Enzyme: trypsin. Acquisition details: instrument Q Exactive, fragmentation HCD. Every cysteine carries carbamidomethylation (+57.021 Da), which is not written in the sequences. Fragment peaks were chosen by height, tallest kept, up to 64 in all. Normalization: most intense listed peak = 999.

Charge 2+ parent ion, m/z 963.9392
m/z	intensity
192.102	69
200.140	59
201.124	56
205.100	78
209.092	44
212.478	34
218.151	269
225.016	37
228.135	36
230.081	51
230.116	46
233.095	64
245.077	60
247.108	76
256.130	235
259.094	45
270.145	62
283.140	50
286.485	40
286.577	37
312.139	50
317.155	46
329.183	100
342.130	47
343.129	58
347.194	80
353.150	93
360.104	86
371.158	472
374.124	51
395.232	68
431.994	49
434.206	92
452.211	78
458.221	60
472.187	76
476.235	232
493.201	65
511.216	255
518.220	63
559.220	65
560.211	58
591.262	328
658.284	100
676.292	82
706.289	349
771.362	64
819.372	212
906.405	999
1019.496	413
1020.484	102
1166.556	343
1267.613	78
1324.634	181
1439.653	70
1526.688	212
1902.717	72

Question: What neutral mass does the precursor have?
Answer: 1925.864 Da, obtained as 2 × (m/z − 1.00728).

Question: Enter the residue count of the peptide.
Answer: It contains 18 residues.

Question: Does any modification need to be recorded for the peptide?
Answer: No, none.

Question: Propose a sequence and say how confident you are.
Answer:
- MTPASDGTFISIDDEEAK (confident)

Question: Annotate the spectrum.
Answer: 906.405 y_8+, 371.158 int PASD, 1019.496 y_9+, 706.289 y_6+, 1166.556 y_10+, 591.262 y_5+, 218.151 y_2+, 256.130 int PAS, 476.235 y_4+, 819.372 y_7+, 1526.688 y_14+, 1324.634 y_12+, 329.183 y_3-H2O+, 360.104 int DDE, 347.194 y_3+, 205.100 a_2+, 1267.613 y_11+, 1439.653 y_13+, 233.095 b_2+, 270.145 int TPA, 458.221 y_4-H2O+, 245.077 int DE, 200.140 y_2-H2O+, 201.124 y_2-NH3+, 312.139 b_3-H2O+, 259.094 int EE

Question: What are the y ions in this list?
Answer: y2, y3, y4, y5, y6, y7, y8, y9, y10, y11, y12, y13 and y14.